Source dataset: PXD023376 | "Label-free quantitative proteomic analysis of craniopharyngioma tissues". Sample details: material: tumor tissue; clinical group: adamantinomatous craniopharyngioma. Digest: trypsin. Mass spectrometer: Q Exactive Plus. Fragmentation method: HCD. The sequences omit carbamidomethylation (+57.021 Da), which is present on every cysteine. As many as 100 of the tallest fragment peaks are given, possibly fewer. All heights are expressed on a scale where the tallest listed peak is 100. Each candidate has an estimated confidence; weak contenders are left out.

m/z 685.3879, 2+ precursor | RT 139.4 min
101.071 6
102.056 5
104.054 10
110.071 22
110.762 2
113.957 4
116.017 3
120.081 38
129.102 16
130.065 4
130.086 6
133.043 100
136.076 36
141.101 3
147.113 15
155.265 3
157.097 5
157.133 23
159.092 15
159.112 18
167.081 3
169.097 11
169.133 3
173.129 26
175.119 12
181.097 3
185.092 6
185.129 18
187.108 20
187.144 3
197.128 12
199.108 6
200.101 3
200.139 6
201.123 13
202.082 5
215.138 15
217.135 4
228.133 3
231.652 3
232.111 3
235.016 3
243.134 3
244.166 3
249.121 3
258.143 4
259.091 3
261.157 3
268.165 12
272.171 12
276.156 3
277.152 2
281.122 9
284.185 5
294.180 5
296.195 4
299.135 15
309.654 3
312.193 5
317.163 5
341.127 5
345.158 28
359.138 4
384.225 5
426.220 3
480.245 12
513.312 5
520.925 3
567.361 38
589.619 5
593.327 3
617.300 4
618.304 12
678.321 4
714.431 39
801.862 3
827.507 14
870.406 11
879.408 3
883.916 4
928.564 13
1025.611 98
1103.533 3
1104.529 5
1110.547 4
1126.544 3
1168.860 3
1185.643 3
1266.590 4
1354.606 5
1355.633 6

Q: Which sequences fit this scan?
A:
1. ALCPTIFPVVPR | almost certain, 99%

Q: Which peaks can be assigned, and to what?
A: 175.119 is y1, 272.171 is y2, 567.361 is y5, 714.431 is y6, 827.507 is y7, 928.564 is y8, 1025.611 is y9, 513.312 is y9++, 1185.643 is y10, 593.327 is y10++, 185.129 is b2, 345.158 is b3, 157.133 is a2, 317.163 is a3, 294.180 is int(PTI-H2O), 296.195 is int(PVV), 312.193 is int(PTI), 341.127 is int(CPT-H2O), 359.138 is int(CPT), 120.081 is imm F, 133.043 is imm C(cam)

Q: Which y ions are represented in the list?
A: y1, y2, y5, y6, y7, y8, y9 and y10.